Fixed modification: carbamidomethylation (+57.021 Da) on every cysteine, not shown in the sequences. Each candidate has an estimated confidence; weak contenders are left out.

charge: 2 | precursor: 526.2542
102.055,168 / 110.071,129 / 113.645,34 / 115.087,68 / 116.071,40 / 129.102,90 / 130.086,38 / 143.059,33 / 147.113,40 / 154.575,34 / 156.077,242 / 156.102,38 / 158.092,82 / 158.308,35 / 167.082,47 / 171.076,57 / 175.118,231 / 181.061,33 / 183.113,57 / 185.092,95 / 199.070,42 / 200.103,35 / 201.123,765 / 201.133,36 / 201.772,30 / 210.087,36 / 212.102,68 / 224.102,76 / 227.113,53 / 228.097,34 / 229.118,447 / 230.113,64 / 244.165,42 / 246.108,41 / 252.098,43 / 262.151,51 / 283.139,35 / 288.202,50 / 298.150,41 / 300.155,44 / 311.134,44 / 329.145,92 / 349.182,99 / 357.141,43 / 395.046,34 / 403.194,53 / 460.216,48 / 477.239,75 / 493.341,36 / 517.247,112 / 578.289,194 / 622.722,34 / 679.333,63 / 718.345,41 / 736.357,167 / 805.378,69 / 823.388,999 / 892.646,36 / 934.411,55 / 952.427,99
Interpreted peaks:
175.12 → y1
262.15 → y2
349.18 → y3
477.24 → y4
578.29 → y5
679.33 → y6
736.36 → y7
823.39 → y8
952.43 → y9
229.12 → b2
158.09 → y1-NH3
460.22 → y4-NH3
718.35 → y7-H2O
805.38 → y8-H2O
403.19 → y8-H2O^2+
934.41 → y9-H2O
201.12 → a2
517.25 → precursor-H2O^2+
212.10 → int. TQ-H2O
228.10 → int. SGT-H2O
230.11 → int. TQ
246.11 → int. SGT
102.06 → imm(E)
First choice: VESGTTQSSR (99%)
Formula: C40H70N14O19
Calculated mass: 1050.4942 Da
Error: -0.3 ppm
Bonds covered: 9 of 9
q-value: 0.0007
Source protein: BMA-HCF-1 (bma-hcf-1, A0A0K0J7G3)
Residues: 877-886
Taxon: Brugia malayi
Measured neutral mass: 1050.494 Da

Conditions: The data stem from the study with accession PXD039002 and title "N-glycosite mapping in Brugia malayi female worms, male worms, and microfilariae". The sample was prepared from Brugia malayi. Digestion protease: trypsin. Which instrument and fragmentation? Q Exactive and HCD.